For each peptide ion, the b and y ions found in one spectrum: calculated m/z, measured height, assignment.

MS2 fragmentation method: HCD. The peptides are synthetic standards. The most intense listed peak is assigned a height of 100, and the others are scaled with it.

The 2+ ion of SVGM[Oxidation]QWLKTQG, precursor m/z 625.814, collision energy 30
187.108 | 57 (b2)
204.098 | 31 (y2)
244.129 | 41 (b3)
305.146 | 34 (y3)
391.165 | 25 (b4)
430.735 | 5 (y7++)
433.241 | 100 (y4)
473.744 | 11 (b8++)
504.253 | 6 (y8++)
524.268 | 12 (b9++)
532.763 | 15 (y9++)
546.325 | 57 (y5)
582.298 | 8 (y10++)
588.298 | 15 (b10++)
705.302 | 11 (b6)
732.404 | 44 (y6)
818.387 | 18 (b7)
860.462 | 27 (y7)
946.482 | 14 (b8)
1007.498 | 6 (y8)
1047.529 | 24 (b9)
1064.519 | 43 (y9)

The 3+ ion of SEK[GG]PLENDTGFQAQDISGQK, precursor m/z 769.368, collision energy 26
147.113 | 6 (y1)
217.082 | 9 (b2)
275.171 | 2 (y2)
332.193 | 15 (y3)
388.201 | 3 (y7++)
419.225 | 37 (y4)
423.719 | 3 (y8++)
459.220 | 78 (b3)
487.749 | 7 (y9++)
514.238 | 2 (b8++)
532.309 | 13 (y5)
561.283 | 7 (y10++)
564.762 | 7 (b9++)
589.794 | 2 (y11++)
593.273 | 6 (b10++)
640.318 | 5 (y12++)
647.336 | 37 (y6)
666.807 | 6 (b11++)
669.357 | 10 (b5)
730.836 | 6 (b12++)
754.852 | 4 (y14++)
766.355 | 4 (b13++)
775.394 | 45 (y7)
798.399 | 14 (b6)
830.384 | 3 (b14++)
846.432 | 100 (y8)
887.898 | 3 (b15++)
912.442 | 8 (b7)
924.442 | 40 (y17++)
944.440 | 2 (b16++)
974.490 | 48 (y9)
1027.469 | 8 (b8)
1045.511 | 11 (y18++)
1121.559 | 14 (y10)
1128.517 | 9 (b9)
1178.580 | 25 (y11)
1185.538 | 21 (b10)
1279.628 | 6 (y12)
1332.607 | 10 (b11)

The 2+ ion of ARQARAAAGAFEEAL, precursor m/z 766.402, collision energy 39
132.102 | 41 (y1)
203.139 | 29 (y2)
228.146 | 24 (b2)
332.182 | 3 (y3)
356.204 | 8 (b3)
363.212 | 8 (b7++)
398.730 | 6 (b8++)
427.241 | 22 (b4)
462.760 | 25 (b10++)
536.294 | 22 (b11++)
583.342 | 5 (b5)
600.815 | 100 (b12++)
654.379 | 3 (b6)
665.337 | 89 (b13++)
700.855 | 16 (b14++)
730.884 | 3 (y14++)
853.475 | 3 (b9)
924.512 | 6 (b10)
1071.581 | 3 (b11)
1105.564 | 3 (y11)
1176.601 | 5 (y12)
1200.623 | 5 (b12)
1304.659 | 11 (y13)

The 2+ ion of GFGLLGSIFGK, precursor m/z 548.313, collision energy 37
147.113 | 13 (y1)
204.134 | 49 (y2)
205.097 | 64 (b2)
262.119 | 100 (b3)
351.203 | 95 (y3)
375.203 | 11 (b4)
464.287 | 13 (y4)
488.287 | 2 (b5)
551.319 | 11 (y5)
608.340 | 56 (y6)
721.424 | 42 (y7)
834.508 | 4 (y8)
891.530 | 17 (y9)

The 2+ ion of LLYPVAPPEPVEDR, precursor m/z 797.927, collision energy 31
175.119 | 4 (y1)
227.175 | 24 (b2)
290.146 | 4 (y2)
390.239 | 4 (b3)
421.206 | 4 (y7++)
469.733 | 67 (y8++)
487.292 | 2 (b4)
505.251 | 6 (y9++)
586.360 | 1 (b5)
603.312 | 12 (y11++)
615.310 | 14 (y5)
657.397 | 4 (b6)
684.843 | 6 (y12++)
744.352 | 2 (y6)
841.405 | 19 (y7)
938.458 | 100 (y8)
1009.495 | 30 (y9)
1108.563 | 9 (y10)
1205.616 | 41 (y11)
1368.679 | 3 (y12)

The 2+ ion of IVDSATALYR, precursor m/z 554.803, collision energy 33
175.119 | 8 (y1)
213.160 | 15 (b2)
328.187 | 5 (b3)
338.182 | 3 (y2)
451.266 | 3 (y3)
522.303 | 6 (y4)
623.351 | 17 (y5)
694.388 | 12 (y6)
781.420 | 28 (y7)
896.447 | 100 (y8)
995.516 | 12 (y9)

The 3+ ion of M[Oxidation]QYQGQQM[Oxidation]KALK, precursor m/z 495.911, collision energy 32
147.113 | 100 (y1)
260.197 | 36 (y2)
276.101 | 58 (b2)
331.234 | 40 (y3)
367.715 | 7 (y6++)
439.165 | 38 (b3)
459.329 | 29 (y4)
460.255 | 65 (y8++)
524.284 | 29 (y9++)
567.223 | 8 (b4)
605.816 | 54 (y10++)
624.245 | 12 (b5)
669.845 | 7 (y11++)
734.423 | 27 (y6)
862.482 | 5 (y7)
880.362 | 5 (b7)
919.503 | 40 (y8)

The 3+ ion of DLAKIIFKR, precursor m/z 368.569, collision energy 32
175.119 | 49 (y1)
225.645 | 3 (y3++)
229.118 | 11 (b2)
282.187 | 2 (y4++)
300.155 | 4 (b3)
303.214 | 22 (y2)
338.729 | 4 (y5++)
402.776 | 16 (y6++)
428.250 | 4 (b4)
438.295 | 17 (y7++)
450.282 | 77 (y3)
494.837 | 1 (y8++)
541.334 | 11 (b5)
563.366 | 92 (y4)
676.450 | 100 (y5)
804.545 | 5 (y6)
875.583 | 1 (y7)

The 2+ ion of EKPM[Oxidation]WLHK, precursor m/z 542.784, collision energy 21
147.113 | 13 (y1)
258.145 | 7 (b2)
284.172 | 6 (y2)
397.256 | 2 (y3)
414.215 | 24 (y6++)
469.731 | 8 (b7++)
478.263 | 14 (y7++)
583.335 | 3 (y4)
730.370 | 2 (y5)
801.396 | 4 (b6)
827.423 | 100 (y6)
938.455 | 12 (b7)